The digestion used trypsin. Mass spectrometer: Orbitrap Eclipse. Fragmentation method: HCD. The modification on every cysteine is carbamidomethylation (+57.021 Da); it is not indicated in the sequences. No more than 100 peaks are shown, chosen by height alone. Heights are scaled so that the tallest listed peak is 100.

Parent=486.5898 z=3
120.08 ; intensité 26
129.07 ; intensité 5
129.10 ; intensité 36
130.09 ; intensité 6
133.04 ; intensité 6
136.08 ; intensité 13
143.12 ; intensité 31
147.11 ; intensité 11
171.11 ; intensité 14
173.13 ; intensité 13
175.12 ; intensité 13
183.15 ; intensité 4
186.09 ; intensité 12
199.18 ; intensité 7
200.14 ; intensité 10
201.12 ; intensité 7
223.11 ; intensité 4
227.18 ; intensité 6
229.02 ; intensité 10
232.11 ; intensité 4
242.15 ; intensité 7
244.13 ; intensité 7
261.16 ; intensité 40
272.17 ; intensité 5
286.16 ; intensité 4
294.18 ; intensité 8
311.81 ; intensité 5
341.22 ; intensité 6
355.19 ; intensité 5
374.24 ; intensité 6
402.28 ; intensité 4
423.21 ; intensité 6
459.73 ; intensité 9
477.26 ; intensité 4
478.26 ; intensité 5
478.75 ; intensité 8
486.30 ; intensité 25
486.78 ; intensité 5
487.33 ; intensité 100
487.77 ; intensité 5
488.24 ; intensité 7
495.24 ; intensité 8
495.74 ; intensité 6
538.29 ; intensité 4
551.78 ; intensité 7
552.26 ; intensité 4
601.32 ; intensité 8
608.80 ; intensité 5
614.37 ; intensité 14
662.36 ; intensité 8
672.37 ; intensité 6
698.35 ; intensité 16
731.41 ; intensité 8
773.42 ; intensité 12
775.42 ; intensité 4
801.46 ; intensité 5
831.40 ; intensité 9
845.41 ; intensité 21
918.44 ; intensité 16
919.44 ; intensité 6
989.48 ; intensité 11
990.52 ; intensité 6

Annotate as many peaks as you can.
a2 143.12
y8 918.44
y5 614.37
b2 171.11
y1 175.12
y9 989.48
y7 831.40
y8^2 459.73
y9^2 495.24
y10^2 551.78
b3 242.15
y9^2 isotope 495.74
y8 isotope 919.44
imm C(cam) 133.04
y11^2 608.80
y3 402.28

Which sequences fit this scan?
GLANLASGCPDKVR
Posterior probability: 99%

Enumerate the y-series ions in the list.
y1, y3, y5, y7, y8, y9, y10 and y11.

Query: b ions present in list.
b2 and b3.

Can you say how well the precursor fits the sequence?
The m/z should be 486.5892 in theory, so the error is +1.3 ppm.

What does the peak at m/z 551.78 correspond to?
m/z 551.78 is assigned as y10^2, that is, the last 10 residues (LASGCPDKVR), charge 2+.